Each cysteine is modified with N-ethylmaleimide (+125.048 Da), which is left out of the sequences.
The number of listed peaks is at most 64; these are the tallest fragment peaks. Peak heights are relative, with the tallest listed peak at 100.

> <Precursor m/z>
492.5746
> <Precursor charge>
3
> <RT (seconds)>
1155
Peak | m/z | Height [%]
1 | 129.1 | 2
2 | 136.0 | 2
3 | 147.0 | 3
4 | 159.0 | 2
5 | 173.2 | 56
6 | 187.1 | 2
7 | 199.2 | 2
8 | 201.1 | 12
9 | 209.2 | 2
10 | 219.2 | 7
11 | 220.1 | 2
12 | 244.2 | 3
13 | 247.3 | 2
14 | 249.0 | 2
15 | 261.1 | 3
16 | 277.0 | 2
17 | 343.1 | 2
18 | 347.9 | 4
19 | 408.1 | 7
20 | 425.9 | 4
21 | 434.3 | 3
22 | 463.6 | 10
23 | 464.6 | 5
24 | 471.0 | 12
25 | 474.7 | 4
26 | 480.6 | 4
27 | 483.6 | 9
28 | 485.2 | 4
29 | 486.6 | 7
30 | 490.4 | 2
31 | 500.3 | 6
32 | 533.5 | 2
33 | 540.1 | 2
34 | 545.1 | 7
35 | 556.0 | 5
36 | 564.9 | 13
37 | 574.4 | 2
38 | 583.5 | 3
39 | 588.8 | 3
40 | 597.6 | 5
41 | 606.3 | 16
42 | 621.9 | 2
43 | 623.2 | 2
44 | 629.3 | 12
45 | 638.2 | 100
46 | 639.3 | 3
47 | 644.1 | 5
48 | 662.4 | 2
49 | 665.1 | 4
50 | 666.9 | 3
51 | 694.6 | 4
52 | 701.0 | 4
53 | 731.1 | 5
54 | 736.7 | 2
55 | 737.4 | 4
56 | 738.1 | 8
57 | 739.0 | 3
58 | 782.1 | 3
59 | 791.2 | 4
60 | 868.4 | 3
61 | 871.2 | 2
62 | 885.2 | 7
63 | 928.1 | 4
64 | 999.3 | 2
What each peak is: 147.0 [y1], 173.2 [a2], 201.1 [b2], 261.1 [y2], 347.9 [b3], 408.1 [y3], 463.6 [y11+++], 500.3 [y8++], 545.1 [y4], 564.9 [y9++], 629.3 [y10-H2O++], 638.2 [y10++], 644.1 [y5], 694.6 [y11++], 791.2 [y6], 999.3 [y8]
What it could be:
#1 SIM[Oxidation]EAHFVHFNK - 0.99
Error: -0.5 ppm
Matched intensity: 57%
Backbone bonds with an ion: 10 of 11
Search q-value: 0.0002
Order not shown by the fragments: A5-H6

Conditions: Proteolysis was carried out with trypsin. Instrument: Orbitrap Fusion Lumos; fragmentation: HCD. Fragment m/z values are accurate only to about 0.5.